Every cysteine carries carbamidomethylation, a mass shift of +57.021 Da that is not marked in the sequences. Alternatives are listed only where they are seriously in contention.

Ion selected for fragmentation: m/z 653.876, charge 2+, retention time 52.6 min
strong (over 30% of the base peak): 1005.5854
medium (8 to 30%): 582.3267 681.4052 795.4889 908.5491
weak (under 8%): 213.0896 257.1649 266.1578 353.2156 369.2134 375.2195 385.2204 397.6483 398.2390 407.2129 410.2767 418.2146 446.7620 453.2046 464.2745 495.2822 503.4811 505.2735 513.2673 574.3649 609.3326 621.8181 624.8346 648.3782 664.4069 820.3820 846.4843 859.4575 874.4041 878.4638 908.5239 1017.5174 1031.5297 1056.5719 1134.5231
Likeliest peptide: STIPNLVGQIHK, very likely
Elemental formula: C58H99N17O17
Intensity explained: 46%
Bonds covered: 4 of 11
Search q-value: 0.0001
Protein: Deoxyadenosine/deoxycytidine kinase (SAMN05444388_101460, A0A1M6QWI6)
Residues: 128-139
Protein's organism: Flavobacterium johnsoniae
Precursor neutral mass: 1305.737 Da
Ions assigned: 398.24 internal LVGQ, 513.27 b(5), 609.33 internal PNLVGQ, 681.41 y(6), 908.52 y(8), 1005.59 y(9)

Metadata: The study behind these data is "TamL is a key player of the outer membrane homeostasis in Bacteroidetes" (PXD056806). The sample derives from Flavobacterium johnsoniae. Conditions of this sample: medium: CYE medium. The proteins were cleaved with trypsin. Run on timsTOF Pro.